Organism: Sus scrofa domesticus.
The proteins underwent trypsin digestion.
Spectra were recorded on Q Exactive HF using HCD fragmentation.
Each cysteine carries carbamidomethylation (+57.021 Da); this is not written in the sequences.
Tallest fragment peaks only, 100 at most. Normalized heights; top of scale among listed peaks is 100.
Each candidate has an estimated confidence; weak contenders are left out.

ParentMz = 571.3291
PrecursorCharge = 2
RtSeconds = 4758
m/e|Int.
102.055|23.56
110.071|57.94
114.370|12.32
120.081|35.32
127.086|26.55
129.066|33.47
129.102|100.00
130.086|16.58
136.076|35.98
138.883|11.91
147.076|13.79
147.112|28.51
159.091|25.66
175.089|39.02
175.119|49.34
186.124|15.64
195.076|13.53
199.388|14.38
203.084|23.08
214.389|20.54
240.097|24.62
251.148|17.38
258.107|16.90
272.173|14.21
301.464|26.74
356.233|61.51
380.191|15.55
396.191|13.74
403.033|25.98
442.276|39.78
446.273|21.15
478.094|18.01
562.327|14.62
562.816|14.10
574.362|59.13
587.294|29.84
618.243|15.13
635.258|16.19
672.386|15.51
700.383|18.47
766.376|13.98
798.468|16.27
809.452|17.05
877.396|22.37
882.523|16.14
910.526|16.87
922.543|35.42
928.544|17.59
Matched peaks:
y1: 175.119
y4: 442.276
y6++: 356.233
b2: 203.084
b5: 587.294
b6: 700.383
b8: 910.526
y7-NH3: 809.452
y8-NH3: 922.543
a2: 175.089
a6: 672.386
a8: 882.523
prec-H2O++: 562.327
prec-NH3++: 562.816
Possible peptides:
1. AMLDRIPLGR [confident]
PTMs: none | Molecular formula: C49H88N16O13S | Explained intensity: 32% | Cleavages seen: 6 of 9 | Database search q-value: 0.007 | Measured neutral mass: 1140.644 Da | Stretches of unproven order: A1-M2, L3-D4, P7-L8